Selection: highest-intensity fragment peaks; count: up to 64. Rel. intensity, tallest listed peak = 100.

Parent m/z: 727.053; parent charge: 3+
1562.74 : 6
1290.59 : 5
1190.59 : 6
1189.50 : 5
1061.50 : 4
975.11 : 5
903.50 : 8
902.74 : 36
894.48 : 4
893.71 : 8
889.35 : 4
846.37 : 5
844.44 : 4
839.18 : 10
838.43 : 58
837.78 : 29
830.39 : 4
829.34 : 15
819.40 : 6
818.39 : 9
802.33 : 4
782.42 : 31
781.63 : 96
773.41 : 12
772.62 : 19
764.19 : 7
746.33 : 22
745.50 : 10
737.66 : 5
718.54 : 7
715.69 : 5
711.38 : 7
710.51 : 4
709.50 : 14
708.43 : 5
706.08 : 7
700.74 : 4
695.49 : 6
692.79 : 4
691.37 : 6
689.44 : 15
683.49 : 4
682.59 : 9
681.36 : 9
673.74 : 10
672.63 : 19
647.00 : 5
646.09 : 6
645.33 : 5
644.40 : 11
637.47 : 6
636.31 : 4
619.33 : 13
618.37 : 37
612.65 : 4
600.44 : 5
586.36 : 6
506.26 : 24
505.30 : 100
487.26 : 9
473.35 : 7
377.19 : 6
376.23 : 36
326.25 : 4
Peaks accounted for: 376.23 y1 +K(+229.16), 505.30 y2 +E, 618.37 y3 +I, 689.44 y4 +A, 889.35 y6 +AE, 326.25 b3 +VLL, 473.35 b4 +F, 846.37 b8, 1189.50 b12, 1290.59 b13 +T, 681.36 b14 2+ +A, 746.33 b15 2+ +E, 781.63 b16 2+ +A, 837.78 b17 2+ +I, 902.74 b18 2+ +E, 487.26 y2-H2O, 600.44 y3-H2O, 975.11 y17-H2O 2+, 829.34 b8-NH3, 586.36 b12-H2O 2+, 772.62 b16-H2O 2+, 818.39 y5 or a8, 377.19 y1 M+1, 506.26 y2 M+1, 619.33 y3 M+1, 830.39 b8-NH3 M+1
Top candidate: VLLFSDGNSQGATAEAIEK(+229.16) (99%)
PTMs: a TMT 6/10/11-plex tag on K19
Calculated mass: 2178.1371 Da

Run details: The sample derives from Mus musculus. The digest was prepared with trypsin. Instrument: Orbitrap Fusion Lumos, CID. Fragment m/z values are accurate only to about 0.5.